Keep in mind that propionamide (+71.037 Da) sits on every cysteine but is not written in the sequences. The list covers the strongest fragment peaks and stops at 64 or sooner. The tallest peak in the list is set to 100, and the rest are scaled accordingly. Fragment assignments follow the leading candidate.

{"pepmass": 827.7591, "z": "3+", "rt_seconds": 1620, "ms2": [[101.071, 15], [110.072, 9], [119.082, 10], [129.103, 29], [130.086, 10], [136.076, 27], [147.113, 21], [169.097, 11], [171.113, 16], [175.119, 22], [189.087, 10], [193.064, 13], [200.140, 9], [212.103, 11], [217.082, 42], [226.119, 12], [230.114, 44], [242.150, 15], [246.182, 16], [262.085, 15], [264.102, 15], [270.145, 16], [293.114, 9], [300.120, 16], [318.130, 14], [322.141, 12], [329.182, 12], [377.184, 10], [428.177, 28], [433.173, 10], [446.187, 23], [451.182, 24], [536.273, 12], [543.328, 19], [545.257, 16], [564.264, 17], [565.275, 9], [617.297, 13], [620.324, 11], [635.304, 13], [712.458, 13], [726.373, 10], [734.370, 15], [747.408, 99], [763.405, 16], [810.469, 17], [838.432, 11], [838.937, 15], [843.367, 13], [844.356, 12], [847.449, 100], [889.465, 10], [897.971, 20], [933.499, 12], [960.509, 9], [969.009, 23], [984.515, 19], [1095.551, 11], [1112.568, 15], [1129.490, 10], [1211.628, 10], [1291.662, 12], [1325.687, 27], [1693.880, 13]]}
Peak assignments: y8 (847.449) | TQ internal (230.114) | b2 (217.082) | y1-H2O (129.103) | b4-H2O (428.177) | y12 (1325.687) | y19^2 (969.009) | b4 (446.187) | y1 (147.113) | y17^2 (897.971) | y9 (984.515) | y2 (246.182) | ATP internal (270.145) | b3-H2O (300.120) | y14^2 (763.405) | VA internal (171.113) | b5 (545.257) | Imm-Q (101.071) | VAA internal (242.150) | y7 (734.370) | y10 (1112.568) | y16-NH3^2 (838.937) | b3 (318.130) | y16 (1693.880) | y18^2 (933.499) | TQV internal (329.182) | TQ-H2O internal (212.103) | PA internal (169.097) | y16-H2O^2 (838.432) | y10-NH3 (1095.551) | y6 (620.324) | y1-NH3 (130.086) | y17-NH3^2 (889.465) | y11 (1211.628) | a2 (189.087) | y19-NH3^2 (960.509) | Imm-H (110.072)
Rank 1: TDTQVAATPATVNVQHLNGSTEVK
Match confidence: 0.99
Precursor error: +1.9 ppm | Intensity explained: 61% | Backbone bonds with an ion: 17 of 23 | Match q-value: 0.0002 | Neutral mass: 2480.255 Da | Residues whose order the peaks leave open: T1-D2, P9-A10, T11-V12, G19-E22

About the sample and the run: The protein sample was treated with trypsin for digestion. What were the spectra measured on? Q Exactive.